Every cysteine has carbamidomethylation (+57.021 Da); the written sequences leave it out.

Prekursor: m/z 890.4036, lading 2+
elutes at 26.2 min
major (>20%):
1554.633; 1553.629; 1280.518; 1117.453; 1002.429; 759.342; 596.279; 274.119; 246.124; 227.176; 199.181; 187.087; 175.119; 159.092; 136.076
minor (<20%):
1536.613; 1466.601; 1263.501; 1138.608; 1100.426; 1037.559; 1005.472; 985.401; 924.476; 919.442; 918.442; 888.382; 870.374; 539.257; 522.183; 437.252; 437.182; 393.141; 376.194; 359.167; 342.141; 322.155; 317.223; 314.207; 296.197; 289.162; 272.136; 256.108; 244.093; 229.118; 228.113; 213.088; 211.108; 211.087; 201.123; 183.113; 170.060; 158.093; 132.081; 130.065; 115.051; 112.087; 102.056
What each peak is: 102.056: Imm-E, 112.087: Imm-R-NH3, 136.076: Imm-Y, 158.093: y1-NH3, 159.092: Imm-W, 175.119: y1, 183.113: IS-H2O internal, 199.181: a2, 201.123: IS internal, 227.176: b2, 244.093: NE internal, 246.124: SW-CO internal, 256.108: SW-H2O internal, 272.136: y2-NH3, 274.119: SW internal, 289.162: y2, 296.197: b3-H2O, 314.207: b3, 359.167: y3-NH3, 376.194: y3, 393.141: YDN internal, 437.182: SWY internal, 522.183: YDNE internal, 539.257: y4, 596.279: y5, 759.342: y6, 870.374: y7-H2O, 888.382: y7, 985.401: y8-NH3, 1002.429: y8, 1100.426: y9-NH3, 1117.453: y9, 1263.501: y10-NH3, 1280.518: y10, 1466.601: y11, 1536.613: y12-NH3, 1553.629: y12, 1554.633: y12 isotope
Sequence: LISWYDNEYGYSNR [99%]
Modifications: none; Molecular formula: C81H110N20O26; Calculated monoisotopic mass: 1778.7900 Da; Mass error: +1.5 ppm; Intensity explained: 84%; Bonds covered: 12 of 13; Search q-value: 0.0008; Neutral mass: 1778.793 Da

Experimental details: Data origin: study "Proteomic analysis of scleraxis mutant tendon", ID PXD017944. Taxonomy: Mus musculus. Experimental condition: material: plantaris tendon; genotype: wild type; treatment: mechanical overload; time: 7 days overload; extract: 4 M guanidine-HCl soluble fraction. Proteolysis: trypsin. MS used: Q Exactive.